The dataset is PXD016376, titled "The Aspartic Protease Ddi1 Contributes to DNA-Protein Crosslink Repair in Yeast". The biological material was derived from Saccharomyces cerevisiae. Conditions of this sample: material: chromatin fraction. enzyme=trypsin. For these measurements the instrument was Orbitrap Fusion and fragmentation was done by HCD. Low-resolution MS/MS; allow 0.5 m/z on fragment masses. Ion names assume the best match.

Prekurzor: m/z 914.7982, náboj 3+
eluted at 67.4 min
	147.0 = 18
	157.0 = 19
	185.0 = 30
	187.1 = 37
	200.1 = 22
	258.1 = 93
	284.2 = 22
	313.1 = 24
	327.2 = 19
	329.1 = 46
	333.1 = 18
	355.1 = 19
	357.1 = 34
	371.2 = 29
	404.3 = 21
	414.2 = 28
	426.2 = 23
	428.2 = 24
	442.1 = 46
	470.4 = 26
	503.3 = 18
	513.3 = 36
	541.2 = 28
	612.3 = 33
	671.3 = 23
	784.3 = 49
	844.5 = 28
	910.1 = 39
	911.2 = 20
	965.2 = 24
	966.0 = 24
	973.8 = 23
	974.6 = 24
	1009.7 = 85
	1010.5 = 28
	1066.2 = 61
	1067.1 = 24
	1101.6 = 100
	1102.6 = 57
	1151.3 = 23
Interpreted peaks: 147.0: y1, 333.1: y3, 404.3: y4, 503.3: y5, 844.5: y17++, 910.1: y18++, 1009.7: y20++, 1066.2: y21++, 1151.3: y23++, 187.1: b2, 258.1: b3, 371.2: b4, 442.1: b5, 541.2: b6, 612.3: b7, 414.2: a5, 513.3: a6, 965.2: b20-H2O++ or y19-H2O++, 973.8: y19++ or b20++, 1101.6: y22++ or y11
Call: GEAIAVAIAQMSTVDLASCDHGVVASVK
Match confidence: confident
Next best: none in contention
Mods: none
Formula: C116H196N32O40S2
Monoisotopic mass: 2741.3728 Da
Error: -0.0 ppm
Bonds covered: 13 of 27
Protein: H/ACA ribonucleoprotein complex subunit CBF5 (CBF5, P33322)
Organism: Saccharomyces cerevisiae
Order not fixed by the main ion series: G1-E2, A9-Q10, S12-V23, S26-V27